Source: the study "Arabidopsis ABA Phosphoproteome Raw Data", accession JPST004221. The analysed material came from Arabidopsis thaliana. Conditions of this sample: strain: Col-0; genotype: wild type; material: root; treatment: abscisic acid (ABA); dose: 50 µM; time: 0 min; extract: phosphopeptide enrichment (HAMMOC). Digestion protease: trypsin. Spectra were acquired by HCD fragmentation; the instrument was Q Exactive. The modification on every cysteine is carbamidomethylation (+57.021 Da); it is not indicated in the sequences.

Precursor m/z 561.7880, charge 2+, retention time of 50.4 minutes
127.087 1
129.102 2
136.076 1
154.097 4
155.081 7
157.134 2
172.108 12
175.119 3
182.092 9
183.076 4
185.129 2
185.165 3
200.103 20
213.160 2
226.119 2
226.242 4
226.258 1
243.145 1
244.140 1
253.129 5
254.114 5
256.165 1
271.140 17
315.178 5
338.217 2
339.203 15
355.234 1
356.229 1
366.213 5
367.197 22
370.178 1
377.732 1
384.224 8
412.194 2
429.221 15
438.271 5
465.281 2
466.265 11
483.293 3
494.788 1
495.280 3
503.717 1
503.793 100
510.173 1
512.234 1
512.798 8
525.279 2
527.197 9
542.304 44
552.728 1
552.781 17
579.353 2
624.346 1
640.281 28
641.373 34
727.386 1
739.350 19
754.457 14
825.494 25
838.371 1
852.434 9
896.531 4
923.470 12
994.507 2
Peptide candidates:
* QAALVLNAS(+79.97)R, almost certain
Modified residues: phosphorylation on S9
Elemental formula: C44H80N15O17P
Calculated monoisotopic mass: 1121.5594 Da
Precursor mass error: +1.8 ppm
Backbone bonds with an ion: 7 of 9
Measured neutral mass: 1121.561 Da
Ion assignments: y1 175.12, y4 527.20, y5 640.28, y6 739.35, y6²⁺ 370.18, y7 852.43, y8 923.47, y9 994.51, b2 200.10, b3 271.14, b4 384.22, b5 483.29, y2-H3PO4 244.14, y3-H3PO4 315.18, y4-H3PO4 429.22, y4-NH3 510.17, y5-H3PO4 542.30, y6-H3PO4 641.37, y7-H3PO4 754.46, y7-H3PO4²⁺ 377.73, y8-H3PO4 825.49, y9-H3PO4 896.53, b2-H2O 182.09, b2-NH3 183.08, b3-H2O 253.13, b3-NH3 254.11, b4-H2O 366.21, b4-NH3 367.20, b5-H2O 465.28, b5-NH3 466.27, b6-NH3 579.35, a2 172.11, a3 243.15, a4 356.23, prec-H3PO4²⁺ 512.80, prec-H2O²⁺ 552.78, internal-AL-CO 157.13, internal-AL 185.13, internal-LV-CO 185.17, internal-LV 213.16, internal-AAL 256.17, internal-AALV 355.23